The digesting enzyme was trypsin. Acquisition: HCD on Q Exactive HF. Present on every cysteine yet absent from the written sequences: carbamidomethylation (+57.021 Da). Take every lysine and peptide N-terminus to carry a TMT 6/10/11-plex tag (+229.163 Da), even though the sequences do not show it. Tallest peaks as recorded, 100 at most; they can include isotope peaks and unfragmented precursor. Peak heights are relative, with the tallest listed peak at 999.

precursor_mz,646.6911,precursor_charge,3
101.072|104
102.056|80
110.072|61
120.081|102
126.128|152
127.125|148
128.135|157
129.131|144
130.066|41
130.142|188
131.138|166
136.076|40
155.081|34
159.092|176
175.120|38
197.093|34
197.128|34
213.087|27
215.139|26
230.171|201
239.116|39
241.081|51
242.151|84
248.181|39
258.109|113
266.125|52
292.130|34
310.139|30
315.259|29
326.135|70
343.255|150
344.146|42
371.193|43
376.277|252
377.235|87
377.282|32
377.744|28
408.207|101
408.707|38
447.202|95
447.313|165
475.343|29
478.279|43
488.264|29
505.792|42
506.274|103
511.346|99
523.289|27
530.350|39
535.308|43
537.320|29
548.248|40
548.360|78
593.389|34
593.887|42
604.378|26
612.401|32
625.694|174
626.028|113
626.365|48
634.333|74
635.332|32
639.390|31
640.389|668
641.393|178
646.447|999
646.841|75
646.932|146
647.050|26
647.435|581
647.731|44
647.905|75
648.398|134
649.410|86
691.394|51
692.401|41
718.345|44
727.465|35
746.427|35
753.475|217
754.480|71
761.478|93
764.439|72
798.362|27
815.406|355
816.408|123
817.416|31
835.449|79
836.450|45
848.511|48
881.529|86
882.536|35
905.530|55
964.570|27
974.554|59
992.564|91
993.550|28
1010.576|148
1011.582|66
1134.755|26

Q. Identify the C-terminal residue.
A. Y, that is, tyrosine.

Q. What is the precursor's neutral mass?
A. 1937.051 Da, where the mass equals 3 times (m/z − 1.00728).

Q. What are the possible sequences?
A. LPAELQELPGLTHQY, 99%

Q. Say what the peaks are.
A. immonium Q = 101.072; immonium E = 102.056; immonium H = 110.072; tag reporter = 126.128; tag reporter = 127.125; tag reporter = 128.135; tag reporter = 129.131; tag reporter = 130.142; tag reporter = 131.138; immonium Y = 136.076; cleaved tag = 230.171; y2-H2O = 292.130; y2 = 310.139; a1 = 315.259; b1 = 343.255; internal ELQ = 371.193; y7^2 = 408.207; y7^2 iso1 = 408.707; y3 = 447.202; internal PGLTH = 506.274; b3 = 511.346; y4 = 548.248; internal PGLTHQ = 634.333; internal PGLTHQ iso1 = 635.332; b4 = 640.389; b4 iso1 = 641.393; y6 = 718.345; b5 = 753.475; b5 iso1 = 754.480; y7 = 815.406; y7 iso1 = 816.408; y7 iso2 = 817.416; b6 = 881.529; b6 iso1 = 882.536; b7-H2O = 992.564; b7-NH3 = 993.550; b7 = 1010.576; b7 iso1 = 1011.582

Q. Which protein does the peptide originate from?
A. DNA repair nuclease/redox regulator APEX1 (Apex1, P43138), residues 103 to 117.

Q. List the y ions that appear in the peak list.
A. y2, y3, y4, y6 and y7.